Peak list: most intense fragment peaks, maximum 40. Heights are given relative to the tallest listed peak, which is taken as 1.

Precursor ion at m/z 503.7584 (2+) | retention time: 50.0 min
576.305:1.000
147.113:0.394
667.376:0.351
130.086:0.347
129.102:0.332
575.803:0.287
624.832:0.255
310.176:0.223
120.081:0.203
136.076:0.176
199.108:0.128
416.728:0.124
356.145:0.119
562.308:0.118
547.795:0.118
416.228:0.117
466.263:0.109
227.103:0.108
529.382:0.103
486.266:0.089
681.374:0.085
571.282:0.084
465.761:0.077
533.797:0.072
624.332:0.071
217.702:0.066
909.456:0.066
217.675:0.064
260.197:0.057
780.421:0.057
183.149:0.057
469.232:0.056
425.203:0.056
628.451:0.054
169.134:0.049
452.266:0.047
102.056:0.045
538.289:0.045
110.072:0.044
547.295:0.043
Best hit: PEELIDYK - 0.99
Mods: none; Molecular formula: C46H71N9O16; Calculated monoisotopic mass: 1005.5019 Da; Intensity explained: 37%; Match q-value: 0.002; Precursor neutral mass: 1005.502 Da; Stretches of unproven order: none
Identified fragments: 147.113 [y1], 310.176 [y2], 425.203 [y3], 538.289 [y4], 780.421 [y6], 909.456 [y7], 227.103 [b2], 356.145 [b3], 469.232 [b4], 129.102 [y1-H2O], 130.086 [y1-NH3], 199.108 [a2], 102.056 [immonium E], 136.076 [immonium Y]

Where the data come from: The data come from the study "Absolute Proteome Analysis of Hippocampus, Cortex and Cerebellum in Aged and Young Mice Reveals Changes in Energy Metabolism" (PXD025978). Sample: Mus musculus. Digestion enzyme: trypsin. Spectra from Q Exactive HF, fragmentation method HCD.